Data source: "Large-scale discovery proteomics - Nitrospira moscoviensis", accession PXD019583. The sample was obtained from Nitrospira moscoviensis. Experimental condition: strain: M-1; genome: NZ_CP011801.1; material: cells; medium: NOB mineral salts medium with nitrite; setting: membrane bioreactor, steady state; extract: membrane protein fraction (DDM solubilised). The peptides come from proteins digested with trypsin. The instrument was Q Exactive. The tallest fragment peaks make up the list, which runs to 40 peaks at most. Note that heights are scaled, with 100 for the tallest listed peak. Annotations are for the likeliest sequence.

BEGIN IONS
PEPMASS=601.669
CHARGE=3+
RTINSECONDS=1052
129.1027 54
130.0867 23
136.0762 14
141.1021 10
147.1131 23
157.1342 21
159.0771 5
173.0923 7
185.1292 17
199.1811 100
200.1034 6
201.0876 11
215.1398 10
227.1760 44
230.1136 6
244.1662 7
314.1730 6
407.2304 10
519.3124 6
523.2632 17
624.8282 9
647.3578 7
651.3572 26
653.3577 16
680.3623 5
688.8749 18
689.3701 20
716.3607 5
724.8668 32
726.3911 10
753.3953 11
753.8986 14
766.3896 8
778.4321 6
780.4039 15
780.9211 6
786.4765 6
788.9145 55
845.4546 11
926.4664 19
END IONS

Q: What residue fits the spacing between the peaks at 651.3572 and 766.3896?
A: Peak-to-peak difference 115.0324; matches aspartate (D), residue mass 115.0269.

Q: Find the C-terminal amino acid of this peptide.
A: Lysine, K.

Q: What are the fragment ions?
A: 147.1131 y1, 651.3572 y5, 766.3896 y6, 653.3577 y11 2+, 688.8749 y12 2+, 753.3953 y13 2+, 788.9145 y14 2+, 845.4546 y15 2+, 227.1760 b2, 519.3124 b10 2+, 129.1027 y1-H2O, 130.0867 y1-NH3, 680.3623 y12-NH3 2+, 780.4039 y14-NH3 2+, 199.1811 a2, 157.1342 int LA-CO, 173.0923 int AE-CO, 185.1292 int LA, 201.0876 int AE, 314.1730 int LAE, 136.0762 imm Y, 689.3701 y12 2+ M+1, 753.8986 y13 2+ M+1

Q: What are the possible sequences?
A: LLAEAGVRNIDAYNRK 0.99